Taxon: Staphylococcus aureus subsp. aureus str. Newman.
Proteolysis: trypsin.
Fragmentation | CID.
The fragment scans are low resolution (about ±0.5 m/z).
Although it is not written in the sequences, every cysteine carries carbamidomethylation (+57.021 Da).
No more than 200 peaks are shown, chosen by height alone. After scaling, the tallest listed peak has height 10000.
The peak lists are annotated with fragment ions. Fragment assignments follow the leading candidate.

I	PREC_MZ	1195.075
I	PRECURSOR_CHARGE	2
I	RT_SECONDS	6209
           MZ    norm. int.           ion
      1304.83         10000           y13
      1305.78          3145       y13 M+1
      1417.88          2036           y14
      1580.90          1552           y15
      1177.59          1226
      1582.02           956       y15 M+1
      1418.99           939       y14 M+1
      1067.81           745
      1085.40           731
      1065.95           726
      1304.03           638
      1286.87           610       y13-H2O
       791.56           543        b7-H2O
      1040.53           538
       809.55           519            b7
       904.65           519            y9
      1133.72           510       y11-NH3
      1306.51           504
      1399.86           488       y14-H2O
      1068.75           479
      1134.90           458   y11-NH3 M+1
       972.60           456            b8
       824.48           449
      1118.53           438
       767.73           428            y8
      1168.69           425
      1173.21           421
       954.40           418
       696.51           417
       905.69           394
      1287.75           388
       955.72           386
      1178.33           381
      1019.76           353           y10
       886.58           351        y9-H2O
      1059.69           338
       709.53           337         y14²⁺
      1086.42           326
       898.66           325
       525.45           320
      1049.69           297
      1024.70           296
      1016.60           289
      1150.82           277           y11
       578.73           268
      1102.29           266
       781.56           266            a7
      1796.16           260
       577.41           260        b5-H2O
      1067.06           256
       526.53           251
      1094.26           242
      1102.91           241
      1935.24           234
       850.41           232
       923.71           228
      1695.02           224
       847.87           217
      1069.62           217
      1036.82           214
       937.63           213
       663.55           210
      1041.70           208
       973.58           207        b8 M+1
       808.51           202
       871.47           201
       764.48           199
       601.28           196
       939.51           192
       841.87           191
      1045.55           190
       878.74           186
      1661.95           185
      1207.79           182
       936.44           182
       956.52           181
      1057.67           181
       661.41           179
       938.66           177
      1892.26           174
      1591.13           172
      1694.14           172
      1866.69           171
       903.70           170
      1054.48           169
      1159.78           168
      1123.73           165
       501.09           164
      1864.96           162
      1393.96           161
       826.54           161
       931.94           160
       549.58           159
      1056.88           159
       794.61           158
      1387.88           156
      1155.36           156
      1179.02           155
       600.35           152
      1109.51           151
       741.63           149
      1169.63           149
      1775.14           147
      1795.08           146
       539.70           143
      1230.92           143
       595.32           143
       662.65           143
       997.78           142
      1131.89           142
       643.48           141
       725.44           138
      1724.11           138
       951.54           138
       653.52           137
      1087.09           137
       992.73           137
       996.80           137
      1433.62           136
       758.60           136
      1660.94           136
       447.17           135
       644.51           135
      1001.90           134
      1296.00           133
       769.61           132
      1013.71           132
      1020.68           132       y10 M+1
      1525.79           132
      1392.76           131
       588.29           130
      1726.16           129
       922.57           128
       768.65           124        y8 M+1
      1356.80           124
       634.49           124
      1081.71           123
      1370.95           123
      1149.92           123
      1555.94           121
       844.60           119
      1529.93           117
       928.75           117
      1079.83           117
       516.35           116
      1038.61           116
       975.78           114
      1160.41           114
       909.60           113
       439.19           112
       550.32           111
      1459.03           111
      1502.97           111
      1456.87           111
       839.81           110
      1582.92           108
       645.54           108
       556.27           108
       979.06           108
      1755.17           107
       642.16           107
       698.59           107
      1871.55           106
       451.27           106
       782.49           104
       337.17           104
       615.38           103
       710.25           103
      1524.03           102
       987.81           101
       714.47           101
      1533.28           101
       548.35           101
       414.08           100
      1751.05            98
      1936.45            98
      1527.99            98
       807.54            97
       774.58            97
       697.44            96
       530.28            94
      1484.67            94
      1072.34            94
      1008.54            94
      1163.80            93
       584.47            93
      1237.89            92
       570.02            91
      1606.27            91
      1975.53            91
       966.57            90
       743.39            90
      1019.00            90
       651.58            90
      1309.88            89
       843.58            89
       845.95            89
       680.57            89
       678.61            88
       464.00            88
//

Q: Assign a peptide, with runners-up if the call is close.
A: MQGYDTLYLPGMDHAGIATQAK[Label:13C(6)15N(2)] (prob. 0.99)